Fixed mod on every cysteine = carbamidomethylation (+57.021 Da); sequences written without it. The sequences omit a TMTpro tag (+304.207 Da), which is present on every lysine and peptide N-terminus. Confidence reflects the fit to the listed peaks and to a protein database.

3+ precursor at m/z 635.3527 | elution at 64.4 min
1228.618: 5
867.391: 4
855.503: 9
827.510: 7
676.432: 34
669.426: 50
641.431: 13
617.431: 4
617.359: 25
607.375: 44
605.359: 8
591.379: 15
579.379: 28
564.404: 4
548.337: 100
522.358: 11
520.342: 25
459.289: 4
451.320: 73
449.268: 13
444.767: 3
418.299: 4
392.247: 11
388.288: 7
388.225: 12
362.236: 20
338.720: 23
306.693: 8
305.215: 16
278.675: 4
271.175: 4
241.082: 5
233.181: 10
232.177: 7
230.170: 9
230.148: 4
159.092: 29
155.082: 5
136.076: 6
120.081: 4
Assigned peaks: {"y1": 451.320, "y2": 522.358, "y3": 579.379, "y4": 676.432, "y4^2+": 338.720, "b1": 362.236, "b2": 459.289, "b4": 669.426, "b5": 855.503, "b8": 1228.618, "a4": 641.431, "a5": 827.510, "int(PG)": 155.082, "imm(W)": 159.092, "cleaved tag": 305.215}
Best match: GPPLWEEDPGAK, confident
Elemental formula: C75[13C]14H136N16[15N]4O25
Intensity explained: 49%
Cleavages seen: 8 of 11
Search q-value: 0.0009
Taxon: Mus musculus
Measured neutral mass: 1903.036 Da
Order taken from the database: P3-L4, E6-D8

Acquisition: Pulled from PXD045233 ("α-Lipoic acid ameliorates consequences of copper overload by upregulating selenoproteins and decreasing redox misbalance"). Sample source (organism): Mus musculus. Digestion: trypsin. Fragmentation used: HCD.